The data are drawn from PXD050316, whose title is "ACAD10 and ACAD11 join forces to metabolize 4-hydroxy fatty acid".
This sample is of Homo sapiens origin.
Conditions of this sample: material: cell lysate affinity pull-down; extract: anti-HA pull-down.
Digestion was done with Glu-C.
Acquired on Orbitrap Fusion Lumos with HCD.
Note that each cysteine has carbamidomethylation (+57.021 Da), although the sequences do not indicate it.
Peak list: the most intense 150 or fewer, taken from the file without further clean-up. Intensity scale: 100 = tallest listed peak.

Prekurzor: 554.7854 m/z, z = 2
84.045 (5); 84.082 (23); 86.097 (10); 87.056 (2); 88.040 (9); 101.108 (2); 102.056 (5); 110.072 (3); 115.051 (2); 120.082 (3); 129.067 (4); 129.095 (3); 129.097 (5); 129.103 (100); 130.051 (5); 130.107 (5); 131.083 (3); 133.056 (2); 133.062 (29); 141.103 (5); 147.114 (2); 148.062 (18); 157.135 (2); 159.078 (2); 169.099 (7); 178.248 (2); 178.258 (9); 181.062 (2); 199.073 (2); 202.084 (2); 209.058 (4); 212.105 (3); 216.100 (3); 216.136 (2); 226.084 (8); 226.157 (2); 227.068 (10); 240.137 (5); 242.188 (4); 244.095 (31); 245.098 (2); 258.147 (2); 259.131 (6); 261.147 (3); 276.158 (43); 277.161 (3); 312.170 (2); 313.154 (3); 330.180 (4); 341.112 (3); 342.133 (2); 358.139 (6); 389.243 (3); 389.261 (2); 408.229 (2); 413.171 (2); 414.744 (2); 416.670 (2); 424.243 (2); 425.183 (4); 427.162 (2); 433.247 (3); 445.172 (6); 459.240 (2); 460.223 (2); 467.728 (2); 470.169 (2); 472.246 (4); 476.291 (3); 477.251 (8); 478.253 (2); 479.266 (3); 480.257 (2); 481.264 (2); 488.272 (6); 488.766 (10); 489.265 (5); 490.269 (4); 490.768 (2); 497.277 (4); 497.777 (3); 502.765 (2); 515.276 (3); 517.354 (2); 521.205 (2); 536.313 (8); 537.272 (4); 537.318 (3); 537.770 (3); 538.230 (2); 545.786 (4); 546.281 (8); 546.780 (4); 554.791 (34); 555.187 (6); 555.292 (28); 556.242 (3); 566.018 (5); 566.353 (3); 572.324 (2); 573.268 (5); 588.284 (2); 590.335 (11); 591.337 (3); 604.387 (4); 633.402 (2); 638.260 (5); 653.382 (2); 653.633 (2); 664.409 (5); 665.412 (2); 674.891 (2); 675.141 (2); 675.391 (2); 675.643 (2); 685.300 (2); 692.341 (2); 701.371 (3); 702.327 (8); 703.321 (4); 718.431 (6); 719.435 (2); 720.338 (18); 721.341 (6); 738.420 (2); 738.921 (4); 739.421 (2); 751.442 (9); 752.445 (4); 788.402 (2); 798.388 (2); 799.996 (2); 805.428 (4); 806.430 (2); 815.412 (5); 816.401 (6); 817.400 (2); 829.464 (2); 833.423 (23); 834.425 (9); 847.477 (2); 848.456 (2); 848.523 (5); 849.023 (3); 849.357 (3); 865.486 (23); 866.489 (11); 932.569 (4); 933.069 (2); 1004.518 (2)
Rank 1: DQNSKFIKE
Confidence: 0.99
Modifications: none | Molecular formula: C48H77N13O17 | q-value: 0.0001 | Protein: Myosin-10 (MYH10, P35580) | Order not fixed by the main ion series: none
Labelled peaks: y1 (148.062), y2 (276.158), y3 (389.243), y4 (536.313), y5 (664.409), y6 (751.442), y7 (865.486), y7²⁺ (433.247), y8²⁺ (497.277), b2 (244.095), b3 (358.139), b4 (445.172), b5 (573.268), b6 (720.338), b7 (833.423), y1-H2O (130.051), y2-H2O (258.147), y2-NH3 (259.131), y7-H2O (847.477), y7-NH3 (848.456), y7-H2O²⁺ (424.243), y8-H2O²⁺ (488.272), y8-NH3²⁺ (488.766), b2-H2O (226.084), b2-NH3 (227.068), b3-NH3 (341.112), b4-H2O (427.162), b6-H2O (702.327), b7-H2O (815.412), b7-NH3 (816.401), a1 (88.040), a2 (216.100), a6 (692.341), a7 (805.428), prec-H2O²⁺ (545.786), prec-NH3²⁺ (546.281), prec²⁺ (554.791), internal NS (202.084), internal SK (216.136), internal IK (242.188), internal NSK-H2O (312.170), internal NSK (330.180), internal KFI (389.261), internal SKFI (476.291), internal NSKF (477.251), internal KFIK (517.354), imm E-H2O (84.045), imm K-NH3 (84.082), imm L/I (86.097), imm N (87.056), imm K (101.108), imm E (102.056), imm F (120.082), b2 13C (245.098), y2 13C (277.161), internal NSKF 13C (478.253), y8-NH3²⁺ 13C (489.265), y8²⁺ 13C (497.777), y4 13C (537.318), prec-NH3²⁺ 13C (546.780), prec²⁺ 13C (555.292), y5 13C (665.412), b6 13C (721.341), y6 13C (752.445), a7 13C (806.430), b7-NH3 13C (817.400), b7 13C (834.425), y7 13C (866.489)